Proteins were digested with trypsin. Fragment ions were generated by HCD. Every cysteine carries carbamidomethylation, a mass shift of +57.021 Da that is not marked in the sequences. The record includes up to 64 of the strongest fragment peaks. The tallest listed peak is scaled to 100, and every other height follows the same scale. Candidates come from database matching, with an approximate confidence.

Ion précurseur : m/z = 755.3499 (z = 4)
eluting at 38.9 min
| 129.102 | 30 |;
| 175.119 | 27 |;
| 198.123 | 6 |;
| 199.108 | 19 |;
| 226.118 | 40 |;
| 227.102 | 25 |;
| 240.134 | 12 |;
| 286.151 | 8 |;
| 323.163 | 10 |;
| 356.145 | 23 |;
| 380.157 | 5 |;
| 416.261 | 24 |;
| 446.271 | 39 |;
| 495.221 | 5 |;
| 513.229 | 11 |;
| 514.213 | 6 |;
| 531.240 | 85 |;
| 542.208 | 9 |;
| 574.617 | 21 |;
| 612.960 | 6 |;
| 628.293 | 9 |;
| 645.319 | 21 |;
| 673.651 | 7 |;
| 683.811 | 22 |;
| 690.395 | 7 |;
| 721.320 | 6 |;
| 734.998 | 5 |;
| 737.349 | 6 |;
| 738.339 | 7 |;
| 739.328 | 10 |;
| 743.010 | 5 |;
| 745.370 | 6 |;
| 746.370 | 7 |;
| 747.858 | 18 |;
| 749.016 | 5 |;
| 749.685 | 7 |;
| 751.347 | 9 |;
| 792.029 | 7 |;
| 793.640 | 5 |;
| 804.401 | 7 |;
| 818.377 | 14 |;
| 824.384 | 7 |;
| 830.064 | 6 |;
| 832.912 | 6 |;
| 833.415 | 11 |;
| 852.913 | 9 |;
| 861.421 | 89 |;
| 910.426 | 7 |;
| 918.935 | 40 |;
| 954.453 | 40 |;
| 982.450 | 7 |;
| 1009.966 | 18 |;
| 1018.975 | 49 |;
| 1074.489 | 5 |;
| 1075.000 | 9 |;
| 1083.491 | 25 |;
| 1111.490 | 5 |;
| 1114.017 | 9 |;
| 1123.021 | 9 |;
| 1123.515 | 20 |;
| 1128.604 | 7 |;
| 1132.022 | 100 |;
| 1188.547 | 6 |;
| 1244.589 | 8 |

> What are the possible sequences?
KEASDPQPEEADGGLKSWRESCDSALR (confidence 0.99)

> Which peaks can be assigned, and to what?
1132.022 = y20(2+), 861.421 = y15(2+), 531.240 = b5, 1018.975 = y18(2+), 954.453 = y17(2+), 226.118 = internal PQ, 918.935 = y16(2+), 446.271 = y4, 175.119 = y1, 1083.491 = y19(2+), 227.102 = internal PE, 356.145 = internal PEE, 683.811 = y11(2+), 574.617 = y15(3+), 1123.515 = y20-NH3(2+), 199.108 = internal PE-CO, 747.858 = y12(2+), 1009.966 = y18-H2O(2+), 818.377 = b16-NH3(2+), 240.134 = b2-H2O, 833.415 = y14(2+) M+1, 513.229 = b5-H2O, 739.328 = b7-NH3, 852.913 = y15-NH3(2+), 1075.000 = y19-H2O(2+) M+1, 1123.021 = y20-H2O(2+), 628.293 = b6, 542.208 = internal PEEAD, 286.151 = internal RE, 1244.589 = y22(2+), 738.339 = b7-H2O, 982.450 = b9, 910.426 = y16-NH3(2+), 804.401 = y13(2+), 832.912 = y14(2+), 612.960 = y16(3+), 514.213 = b5-NH3, 198.123 = internal PQ-CO, 1074.489 = y19-H2O(2+), 1111.490 = b10

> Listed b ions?
b5, b6, b9 and b10.

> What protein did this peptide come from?
F-actin-capping protein subunit alpha-1 (CAPZA1, P52907), residues 103 to 129.

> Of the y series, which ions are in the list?
y1, y4, y11, y12, y13, y14, y15, y16, y17, y18, y19, y20 and y22.